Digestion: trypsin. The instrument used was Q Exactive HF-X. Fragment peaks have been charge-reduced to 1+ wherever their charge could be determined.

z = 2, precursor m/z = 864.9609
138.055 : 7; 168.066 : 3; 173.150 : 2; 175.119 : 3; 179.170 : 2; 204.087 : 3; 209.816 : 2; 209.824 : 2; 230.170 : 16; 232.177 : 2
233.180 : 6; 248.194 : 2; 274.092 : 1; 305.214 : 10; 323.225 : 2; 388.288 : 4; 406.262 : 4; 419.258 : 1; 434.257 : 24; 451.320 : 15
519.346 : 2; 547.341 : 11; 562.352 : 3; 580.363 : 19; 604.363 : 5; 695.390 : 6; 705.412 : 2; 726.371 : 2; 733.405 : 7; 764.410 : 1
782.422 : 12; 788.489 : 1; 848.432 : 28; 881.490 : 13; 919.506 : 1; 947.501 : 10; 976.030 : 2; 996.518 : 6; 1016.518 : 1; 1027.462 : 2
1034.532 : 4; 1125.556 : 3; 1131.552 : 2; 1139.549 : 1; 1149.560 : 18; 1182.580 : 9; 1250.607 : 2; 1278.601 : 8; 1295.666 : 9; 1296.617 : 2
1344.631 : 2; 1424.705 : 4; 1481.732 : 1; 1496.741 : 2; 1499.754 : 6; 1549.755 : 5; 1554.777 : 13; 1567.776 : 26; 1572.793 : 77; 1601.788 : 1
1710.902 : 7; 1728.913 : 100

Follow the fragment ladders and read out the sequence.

For precursor m/z 864.9609 and charge 2+: neutral mass 1727.907 Da.

The y ions, taken from the C-terminus, build up from water plus a proton (19.018):
y1 451.320: +432.302 = K(+304.21)
y2 580.363: +129.043 = E
y3 695.390: +115.027 = D
y4 782.422: +87.032 = S
y5 881.490: +99.068 = V
y6 996.518: +115.028 = D
y7 1125.556: +129.038 = E
y8 1182.580: +57.024 = G
y9 1295.666: +113.086 = L/I
The gap from the last y ion to the whole peptide (MH+) is 433.25, which corresponds to E with the terminal +304.21

b ladder, read from the N-terminal end, beginning with a proton (1.007):
b1 434.257: +433.250 = E with the terminal +304.21
b2 547.341: +113.084 = L/I
b3 604.363: +57.022 = G
b4 733.405: +129.042 = E
b5 848.432: +115.027 = D
b6 947.501: +99.069 = V
b7 1034.532: +87.031 = S
b8 1149.560: +115.028 = D
b9 1278.601: +129.041 = E
(MH+ - H2O) less the final b ion: 432.30 = K(+304.21)

Peptide matched to the spectrum: [+304.2071]-ELGEDVSDEK[+304.2071], computed mass 1727.907 Da. The steps do not tell L from I, so the letters chosen there are not shown by the ladders.

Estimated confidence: 0.99
Marked peaks:
y1	451.320
y2	580.363
y3	695.390
y4	782.422
y5	881.490
y6	996.518
y7	1125.556
y8	1182.580
y9	1295.666
b1	434.257
b2	547.341
b3	604.363
b4	733.405
b5	848.432
b6	947.501
b7	1034.532
b8	1149.560
b9	1278.601
y2-H2O	562.352
y4-H2O	764.410
b7-H2O	1016.518
b8-H2O	1131.552
a1	406.262
a2	519.346
a4	705.412
a6	919.506
a9	1250.607
precursor	1728.913
whole tag	305.214